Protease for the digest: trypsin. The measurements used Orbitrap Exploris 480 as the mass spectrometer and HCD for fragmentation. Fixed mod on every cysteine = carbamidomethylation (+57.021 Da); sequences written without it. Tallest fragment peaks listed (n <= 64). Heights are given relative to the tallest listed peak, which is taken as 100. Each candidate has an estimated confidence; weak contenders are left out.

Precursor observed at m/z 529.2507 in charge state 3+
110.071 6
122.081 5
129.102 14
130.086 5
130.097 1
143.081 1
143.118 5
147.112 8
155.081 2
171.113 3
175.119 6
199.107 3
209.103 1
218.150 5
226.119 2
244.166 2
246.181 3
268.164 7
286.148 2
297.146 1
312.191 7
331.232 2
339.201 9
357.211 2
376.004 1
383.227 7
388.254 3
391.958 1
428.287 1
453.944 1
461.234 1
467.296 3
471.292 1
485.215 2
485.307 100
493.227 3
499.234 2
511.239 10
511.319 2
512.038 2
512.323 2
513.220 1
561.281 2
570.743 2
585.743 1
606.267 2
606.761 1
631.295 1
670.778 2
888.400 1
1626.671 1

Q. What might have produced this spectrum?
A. {"GLAHHDEQHDAEVK": 0.99}

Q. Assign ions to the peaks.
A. 147.112 is y1; 246.181 is y2; 561.281 is y5; 171.113 is b2; 631.295 is b6; 888.400 is b8; 570.743 is b10++; 606.267 is b11++; 670.778 is b12++; 129.102 is y1-H2O; 130.086 is y1-NH3; 357.211 is y3-H2O; 143.118 is a2; 110.071 is imm. H

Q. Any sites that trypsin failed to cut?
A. None were missed.

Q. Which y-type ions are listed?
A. y1, y2 and y5.